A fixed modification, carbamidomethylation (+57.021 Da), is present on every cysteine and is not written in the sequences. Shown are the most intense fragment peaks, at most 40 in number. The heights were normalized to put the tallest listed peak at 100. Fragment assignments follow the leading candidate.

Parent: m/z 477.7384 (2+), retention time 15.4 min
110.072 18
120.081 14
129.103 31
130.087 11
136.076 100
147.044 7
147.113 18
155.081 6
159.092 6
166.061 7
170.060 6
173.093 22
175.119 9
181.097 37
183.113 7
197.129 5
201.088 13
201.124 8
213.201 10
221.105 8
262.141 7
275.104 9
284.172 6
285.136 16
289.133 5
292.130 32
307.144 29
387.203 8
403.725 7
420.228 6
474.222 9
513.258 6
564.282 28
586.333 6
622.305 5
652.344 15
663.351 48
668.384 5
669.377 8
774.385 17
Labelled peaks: 129.103 is y1-18, 130.087 is y1-17, 136.076 is imm Y, 147.113 is y1, 183.113 is SI-18 internal, 201.124 is SI internal, 275.104 is b2-17, 289.133 is y2-18, 292.130 is b2, 307.144 is y2, 387.203 is y7-18^2, 420.228 is y3, 564.282 is y5, 663.351 is y6, 774.385 is y7-17
Peptide matches:
- YQVGSICK, 0.99
Formula: C41H67N11O13S; Error: -1.9 ppm; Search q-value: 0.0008; Precursor neutral mass: 953.462 Da; Residues the ladder does not order: Y1-Q2, G4-S5

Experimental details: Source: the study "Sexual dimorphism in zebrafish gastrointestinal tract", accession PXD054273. organism=Danio rerio. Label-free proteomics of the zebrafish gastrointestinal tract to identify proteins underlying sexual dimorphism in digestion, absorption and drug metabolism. Experimental condition: material: gastrointestinal tract. The proteins had been digested by trypsin. For these measurements the instrument was Q Exactive HF and fragmentation was done by HCD.